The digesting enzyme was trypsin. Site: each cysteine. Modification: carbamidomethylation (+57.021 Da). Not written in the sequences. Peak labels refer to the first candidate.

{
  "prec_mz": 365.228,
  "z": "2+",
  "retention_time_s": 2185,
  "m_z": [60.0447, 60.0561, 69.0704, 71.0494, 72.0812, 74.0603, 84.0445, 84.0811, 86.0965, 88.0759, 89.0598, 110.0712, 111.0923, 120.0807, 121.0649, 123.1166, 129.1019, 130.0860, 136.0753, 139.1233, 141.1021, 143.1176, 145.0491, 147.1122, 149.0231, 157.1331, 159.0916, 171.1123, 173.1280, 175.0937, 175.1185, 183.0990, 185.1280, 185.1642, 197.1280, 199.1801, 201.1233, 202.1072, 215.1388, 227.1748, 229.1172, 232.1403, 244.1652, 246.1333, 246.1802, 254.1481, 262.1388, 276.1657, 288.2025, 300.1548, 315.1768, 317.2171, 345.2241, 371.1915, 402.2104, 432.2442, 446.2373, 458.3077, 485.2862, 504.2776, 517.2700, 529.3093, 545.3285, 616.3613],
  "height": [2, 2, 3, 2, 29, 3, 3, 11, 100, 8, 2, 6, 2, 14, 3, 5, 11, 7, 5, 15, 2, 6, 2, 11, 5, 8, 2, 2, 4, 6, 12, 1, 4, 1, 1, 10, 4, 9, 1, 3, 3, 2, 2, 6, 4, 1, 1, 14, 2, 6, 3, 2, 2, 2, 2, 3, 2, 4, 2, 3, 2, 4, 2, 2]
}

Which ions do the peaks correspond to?
- 72.0812: imm. V
- 84.0811: imm. K-17
- 86.0965: imm. L/I
- 129.1019: y1-18
- 130.0860: y1-17
- 143.1176: internal AV-28
- 147.1122: y1
- 157.1331: a2
- 171.1123: internal AV
- 185.1280: b2
- 201.1233: internal ID-28
- 229.1172: internal ID
- 246.1802: y2
- 300.1548: internal AID
- 317.2171: y3
- 371.1915: internal AIDA
- 432.2442: y4
- 545.3285: y5
- 616.3613: y6

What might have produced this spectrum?
LAIDAVK (confidence 99%)

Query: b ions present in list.
b2.

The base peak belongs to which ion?
The m/z 86.0965 peak is imm. L/I, meaning the immonium ion of leucine or isoleucine.

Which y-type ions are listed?
y1, y2, y3, y4, y5 and y6.

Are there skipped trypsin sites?
It has none.